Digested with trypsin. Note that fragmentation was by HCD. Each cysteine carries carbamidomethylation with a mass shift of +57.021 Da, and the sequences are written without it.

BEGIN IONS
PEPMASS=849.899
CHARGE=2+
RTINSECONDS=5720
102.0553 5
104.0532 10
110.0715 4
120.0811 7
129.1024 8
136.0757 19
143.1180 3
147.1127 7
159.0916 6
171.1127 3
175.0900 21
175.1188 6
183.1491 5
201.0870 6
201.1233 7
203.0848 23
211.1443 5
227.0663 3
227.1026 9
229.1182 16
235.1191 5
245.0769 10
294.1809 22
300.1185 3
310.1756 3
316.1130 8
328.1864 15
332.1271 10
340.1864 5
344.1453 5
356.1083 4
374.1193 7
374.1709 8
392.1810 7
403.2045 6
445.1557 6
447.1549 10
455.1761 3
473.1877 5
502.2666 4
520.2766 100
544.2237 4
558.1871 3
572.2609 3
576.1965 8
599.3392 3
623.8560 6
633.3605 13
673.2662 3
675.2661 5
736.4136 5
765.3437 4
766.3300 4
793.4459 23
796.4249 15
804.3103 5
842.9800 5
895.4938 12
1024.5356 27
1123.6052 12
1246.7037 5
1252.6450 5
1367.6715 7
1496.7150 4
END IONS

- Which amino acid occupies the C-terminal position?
  The residue is lysine (K).

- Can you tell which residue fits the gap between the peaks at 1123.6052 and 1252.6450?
  Gap: 129.0398 | Match: glutamate (E) | Residue mass: 129.0426

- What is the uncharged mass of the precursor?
  The value is 1697.783 Da, the product of (m/z − 1.00728) and 2.

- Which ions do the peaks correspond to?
  147.1127,y1 +K
294.1809,y2 +F
520.2766,y4 +PQ[Deamidated]
633.3605,y5 +I
796.4249,y6 +Y
895.4938,y7 +V
1024.5356,y8 +E
1123.6052,y9 +V
1252.6450,y10 +E
1367.6715,y11 +D
1496.7150,y12 +E
203.0848,b2 +MA
332.1271,b3 +E
447.1549,b4 +D
576.1965,b5 +E
675.2661,b6 +V
804.3103,b7 +E
129.1024,y1-H2O
502.2666,y4-H2O
558.1871,b5-H2O
175.0900,a2
183.1491,int(IP-CO)
201.0870,int(AE)
201.1233,int(EV-CO)
211.1443,int(IP)
227.0663,int(ED-H2O)
227.1026,int(PQ[Deamidated])
229.1182,int(EV)
245.0769,int(ED)
310.1756,int(VEV-H2O)
316.1130,int(AED)
328.1864,int(VEV)
340.1864,int(IPQ[Deamidated])
344.1453,int(DEV)
356.1083,int(EDE-H2O)
374.1193,int(EDE)
374.1709,int(PQ[Deamidated]F)
392.1810,int(EVY)
445.1557,int(AEDE)
473.1877,int(EDEV)
102.0553,immonium E
104.0532,immonium M
120.0811,immonium F
136.0757,immonium Y

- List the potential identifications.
  MAEDEVEVYIPQ[Deamidated]FK
Match confidence: 0.99